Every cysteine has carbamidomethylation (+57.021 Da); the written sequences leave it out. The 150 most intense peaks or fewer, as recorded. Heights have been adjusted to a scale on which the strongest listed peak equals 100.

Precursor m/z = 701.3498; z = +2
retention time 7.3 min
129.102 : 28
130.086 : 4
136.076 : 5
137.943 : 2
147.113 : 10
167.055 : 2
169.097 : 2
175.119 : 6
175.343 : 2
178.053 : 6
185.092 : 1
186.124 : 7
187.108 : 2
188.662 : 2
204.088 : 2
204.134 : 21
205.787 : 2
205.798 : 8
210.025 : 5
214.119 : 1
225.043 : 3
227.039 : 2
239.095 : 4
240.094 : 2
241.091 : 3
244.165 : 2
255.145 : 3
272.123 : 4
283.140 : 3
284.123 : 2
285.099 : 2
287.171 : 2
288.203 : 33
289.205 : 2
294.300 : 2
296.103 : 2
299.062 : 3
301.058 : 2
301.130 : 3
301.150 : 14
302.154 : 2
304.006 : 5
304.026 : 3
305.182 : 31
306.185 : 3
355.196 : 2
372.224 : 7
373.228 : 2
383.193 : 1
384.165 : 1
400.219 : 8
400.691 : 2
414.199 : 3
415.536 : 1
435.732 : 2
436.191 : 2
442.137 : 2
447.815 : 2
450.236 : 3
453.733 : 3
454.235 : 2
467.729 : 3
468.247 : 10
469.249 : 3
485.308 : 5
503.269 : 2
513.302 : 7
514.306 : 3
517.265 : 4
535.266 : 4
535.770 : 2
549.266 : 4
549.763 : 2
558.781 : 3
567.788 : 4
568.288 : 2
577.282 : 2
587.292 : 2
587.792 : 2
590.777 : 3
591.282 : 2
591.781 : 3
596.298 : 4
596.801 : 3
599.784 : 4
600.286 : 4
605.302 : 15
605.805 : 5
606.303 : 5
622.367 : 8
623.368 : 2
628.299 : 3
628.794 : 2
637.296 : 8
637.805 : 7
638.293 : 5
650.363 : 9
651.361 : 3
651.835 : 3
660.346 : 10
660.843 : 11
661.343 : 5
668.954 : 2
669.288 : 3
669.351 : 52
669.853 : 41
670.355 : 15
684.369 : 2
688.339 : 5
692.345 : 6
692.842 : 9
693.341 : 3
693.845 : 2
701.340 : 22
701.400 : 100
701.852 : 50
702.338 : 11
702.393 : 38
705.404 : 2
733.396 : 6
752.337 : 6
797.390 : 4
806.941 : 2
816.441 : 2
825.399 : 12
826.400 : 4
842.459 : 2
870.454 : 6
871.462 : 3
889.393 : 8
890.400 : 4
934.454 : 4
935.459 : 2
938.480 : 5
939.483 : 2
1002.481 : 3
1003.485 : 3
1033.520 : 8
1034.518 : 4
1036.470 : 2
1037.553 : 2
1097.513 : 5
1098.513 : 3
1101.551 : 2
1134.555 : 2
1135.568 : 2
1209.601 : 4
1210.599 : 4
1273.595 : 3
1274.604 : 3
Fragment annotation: y1 +K (147.113); y2 +G (204.134); y3 +T (305.182); y4 +Y (468.247); y5 +H (605.302); y6 +M(ox) (752.337); y7 +H (889.393); y8 +L (1002.481); y9 +V (1101.551); y11 +GD (1273.595); y11^2+ (637.296); b2 +KG (186.124); b3 +D (301.150); b4 +V (400.219); b5 +L (513.302); b6 +H (650.363); b7 +M(ox) (797.390); b8 +H (934.454); b8^2+ (467.729); b9 +Y (1097.513); b9^2+ (549.266); b10^2+ +T (599.784); b11^2+ +G (628.299); y1-H2O (129.102); y1-NH3 (130.086); y2-NH3 (187.108); y3-H2O (287.171); y4-H2O (450.236); y5-H2O (587.292); y6-CH4SO (688.339); y7-CH4SO (825.399); y7-H2O^2+ (436.191); y8-CH4SO (938.480); y9-CH4SO (1037.553); y11-CH4SO (1209.601); b2-NH3 (169.097); b3-H2O (283.140); b3-NH3 (284.123); b4-NH3 (383.193); b7-CH4SO (733.396); b8-CH4SO (870.454); b9-CH4SO (1033.520); b10-H2O^2+ (590.777); a4 (372.224); a5 (485.308); a6 (622.367); precursor-CH4SO^2+ (669.351); precursor-H2O^2+ (692.345); precursor-NH3^2+ (692.842); internal GDV (272.123); internal HM(ox) (285.099); internal HY (301.130); imm. Y (136.076); b3 isotope (302.154); y3 isotope (306.185); a4 isotope (373.228); y4 isotope (469.249); b5 isotope (514.306); b9^2+ isotope (549.763); b10-H2O^2+ isotope (591.282); b10-H2O^2+ 2nd isotope (591.781); b10^2+ isotope (600.286); y5 isotope (606.303); a6 isotope (623.368); b6 isotope (651.361); precursor-CH4SO^2+ isotope (669.853); precursor-CH4SO^2+ 2nd isotope (670.355); precursor-NH3^2+ isotope (693.341); precursor-NH3^2+ 2nd isotope (693.845); y7-CH4SO isotope (826.400); b8-CH4SO isotope (871.462); y7 isotope (890.400); b8 isotope (935.459); y8-CH4SO isotope (939.483); y8 isotope (1003.485); b9-CH4SO isotope (1034.518); b9 isotope (1098.513); y11-CH4SO isotope (1210.599); y11 isotope (1274.604)
Putative peptide: KGDVLHM(ox)HYTGK (confidence 0.99)
PTMs: oxidation on M7
Chemical formula: C61H96N18O18S
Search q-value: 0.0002
Protein match: Peptidyl-prolyl cis-trans isomerase FKBP2 (FKBP2, P26885)
Residues: 48-59

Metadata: The sample is from Homo sapiens. Recorded for this sample: material: oocyte (single cell); time: metaphase II; treatment: in vivo maturation. Peptides were generated by digestion with trypsin. Which instrument and fragmentation? Q Exactive HF and HCD.